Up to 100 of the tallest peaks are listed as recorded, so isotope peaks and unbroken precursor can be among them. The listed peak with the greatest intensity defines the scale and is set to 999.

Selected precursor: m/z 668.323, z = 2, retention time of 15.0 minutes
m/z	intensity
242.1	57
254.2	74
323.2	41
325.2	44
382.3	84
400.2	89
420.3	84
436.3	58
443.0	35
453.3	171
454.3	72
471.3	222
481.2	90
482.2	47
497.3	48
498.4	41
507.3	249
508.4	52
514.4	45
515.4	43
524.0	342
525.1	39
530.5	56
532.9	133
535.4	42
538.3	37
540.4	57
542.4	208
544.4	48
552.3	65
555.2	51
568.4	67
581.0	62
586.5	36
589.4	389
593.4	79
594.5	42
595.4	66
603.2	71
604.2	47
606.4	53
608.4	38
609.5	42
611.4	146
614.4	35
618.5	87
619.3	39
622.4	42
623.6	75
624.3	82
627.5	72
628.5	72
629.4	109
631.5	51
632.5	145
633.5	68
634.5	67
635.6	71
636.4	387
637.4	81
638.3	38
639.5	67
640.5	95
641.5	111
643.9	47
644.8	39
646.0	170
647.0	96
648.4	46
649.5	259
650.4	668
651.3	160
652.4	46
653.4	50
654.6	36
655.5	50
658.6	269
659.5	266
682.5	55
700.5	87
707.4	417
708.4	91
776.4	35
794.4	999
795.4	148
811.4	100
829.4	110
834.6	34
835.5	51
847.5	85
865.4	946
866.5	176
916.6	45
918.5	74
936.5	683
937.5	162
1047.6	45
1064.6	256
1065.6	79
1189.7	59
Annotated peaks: 420.3 (y4); 507.3 (y5); 636.4 (y6); 707.4 (y7); 794.4 (y8); 865.4 (y9); 936.5 (y10); 1064.6 (y11); 532.9 (y11^2); 589.4 (y12^2); 400.2 (b4); 471.3 (b5); 542.4 (b6); 629.4 (b7); 700.5 (b8); 829.4 (b9); 916.6 (b10); 1189.7 (b13); 776.4 (y8-18); 847.5 (y9-18); 918.5 (y10-18); 1047.6 (y11-17); 524.0 (y11-18^2); 254.2 (b3-18); 382.3 (b4-18); 453.3 (b5-18); 611.4 (b7-18); 682.5 (b8-18); 514.4 (a6); 508.4 (y5 M+1); 637.4 (y6 M+1); 708.4 (y7 M+1); 795.4 (y8 M+1); 866.5 (y9 M+1); 937.5 (y10 M+1); 1065.6 (y11 M+1)
Sequences that fit:
- ASIQAASAESSGQ(+0.98)K (very likely, 95%)
Explained intensity: 59%
Backbone bonds with an ion: 10 of 13
Species: Homo sapiens
Measured neutral mass: 1334.631 Da
Order not fixed by the main ion series: A1-S2, S11-Q13

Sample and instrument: Sample source (organism): Homo sapiens. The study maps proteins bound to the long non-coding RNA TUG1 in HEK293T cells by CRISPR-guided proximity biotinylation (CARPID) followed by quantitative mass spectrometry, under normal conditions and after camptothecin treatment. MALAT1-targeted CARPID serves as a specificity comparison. Sample conditions: strain: HEK293T; material: cells; treatment: bait: MALAT1-targeting guide RNA; method: CARPID proximity labelling, LC-MS/MS. Digestion of the proteins employed trypsin. Low-resolution MS/MS; allow 0.5 m/z on fragment masses.